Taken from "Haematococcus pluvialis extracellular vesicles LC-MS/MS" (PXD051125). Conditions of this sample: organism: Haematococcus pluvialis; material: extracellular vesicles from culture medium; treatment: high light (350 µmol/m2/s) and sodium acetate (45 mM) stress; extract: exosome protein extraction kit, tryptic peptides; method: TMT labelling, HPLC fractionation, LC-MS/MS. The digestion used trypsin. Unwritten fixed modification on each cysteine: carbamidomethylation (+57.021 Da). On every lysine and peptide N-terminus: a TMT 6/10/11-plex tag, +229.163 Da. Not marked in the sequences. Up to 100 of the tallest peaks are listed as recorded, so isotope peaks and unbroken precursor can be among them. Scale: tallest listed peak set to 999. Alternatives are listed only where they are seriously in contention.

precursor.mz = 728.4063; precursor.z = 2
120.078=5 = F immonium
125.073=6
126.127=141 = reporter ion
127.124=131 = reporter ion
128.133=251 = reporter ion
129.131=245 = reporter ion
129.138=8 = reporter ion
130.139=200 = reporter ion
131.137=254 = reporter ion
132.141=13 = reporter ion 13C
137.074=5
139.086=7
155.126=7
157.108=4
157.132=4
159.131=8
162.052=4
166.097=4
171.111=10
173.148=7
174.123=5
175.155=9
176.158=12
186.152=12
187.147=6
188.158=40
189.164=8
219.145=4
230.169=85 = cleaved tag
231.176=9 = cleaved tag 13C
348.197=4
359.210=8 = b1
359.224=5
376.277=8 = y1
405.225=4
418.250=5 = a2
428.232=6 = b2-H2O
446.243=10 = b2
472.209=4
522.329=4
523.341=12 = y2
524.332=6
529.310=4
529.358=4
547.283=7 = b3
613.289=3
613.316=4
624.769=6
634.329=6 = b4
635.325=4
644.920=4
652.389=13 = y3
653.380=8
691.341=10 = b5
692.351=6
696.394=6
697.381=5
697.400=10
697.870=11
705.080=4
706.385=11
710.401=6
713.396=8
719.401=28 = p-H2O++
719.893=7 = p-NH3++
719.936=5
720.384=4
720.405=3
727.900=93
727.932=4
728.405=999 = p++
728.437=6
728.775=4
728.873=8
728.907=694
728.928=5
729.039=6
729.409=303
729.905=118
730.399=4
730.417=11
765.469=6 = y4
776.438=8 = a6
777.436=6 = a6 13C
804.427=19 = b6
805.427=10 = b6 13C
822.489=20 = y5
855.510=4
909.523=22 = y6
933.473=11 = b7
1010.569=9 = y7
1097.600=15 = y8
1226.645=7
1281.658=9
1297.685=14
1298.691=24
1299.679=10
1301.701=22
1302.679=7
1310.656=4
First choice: ESTSGLEFK
Chance of being right: 99%
Modifications: only the fixed ones | Monoisotopic mass: 1454.8023 Da | Precursor mass error: -2.9 ppm | Bonds covered: 8 of 8 | Observed mass: 1454.798 Da | Residues the ladder does not order: none